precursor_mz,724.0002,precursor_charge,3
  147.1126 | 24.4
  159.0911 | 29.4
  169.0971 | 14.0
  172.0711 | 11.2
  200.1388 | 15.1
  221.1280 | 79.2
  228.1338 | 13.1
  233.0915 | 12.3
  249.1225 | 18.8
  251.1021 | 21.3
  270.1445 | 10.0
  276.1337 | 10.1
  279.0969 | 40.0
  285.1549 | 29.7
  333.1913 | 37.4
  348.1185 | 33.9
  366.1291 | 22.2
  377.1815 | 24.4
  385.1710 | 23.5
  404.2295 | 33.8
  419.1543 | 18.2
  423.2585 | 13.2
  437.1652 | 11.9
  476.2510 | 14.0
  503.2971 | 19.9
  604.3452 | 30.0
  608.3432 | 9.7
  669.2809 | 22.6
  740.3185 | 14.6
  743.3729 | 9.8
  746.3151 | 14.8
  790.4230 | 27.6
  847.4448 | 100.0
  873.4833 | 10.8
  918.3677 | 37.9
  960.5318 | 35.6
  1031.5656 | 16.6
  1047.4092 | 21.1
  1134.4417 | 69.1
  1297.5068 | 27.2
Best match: TFQVLGNLYSEGDC[+119.0041]TYLK (85%)
Elemental formula: C95H144N22O32S2
Error: +1.3 ppm
Matched intensity: 40%
Cleavages seen: 10 of 17
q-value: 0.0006
Protein: Methylcrotonoyl-CoA carboxylase subunit alpha, mitochondrial (MCCC1, Q96RQ3)
Position in protein: 582-599
Protein's organism: Homo sapiens
Measured neutral mass: 2168.979 Da
Residues whose order the peaks leave open: T1-F2, L5-L8, G12-D13, C14-T15, Y16-L17
Assignments: 147.1126 (y1 +K), 423.2585 (y3 +YL), 746.3151 (y5 +C[+119.0041]T), 918.3677 (y7 +GD), 1047.4092 (y8 +E), 1134.4417 (y9 +S), 1297.5068 (y10 +Y), 249.1225 (b2 +TF), 377.1815 (b3 +Q), 476.2510 (b4 +V), 873.4833 (b8), 743.3729 (b7-17), 221.1280 (a2), 285.1549 (internal-LGN), 437.1652 (internal-YSEG)

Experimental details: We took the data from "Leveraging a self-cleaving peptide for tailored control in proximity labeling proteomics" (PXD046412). The sample under study is from Homo sapiens. Digest: trypsin. MS/MS acquired on Q Exactive HF. The software merged each recognised isotope cluster into one peak at charge 1.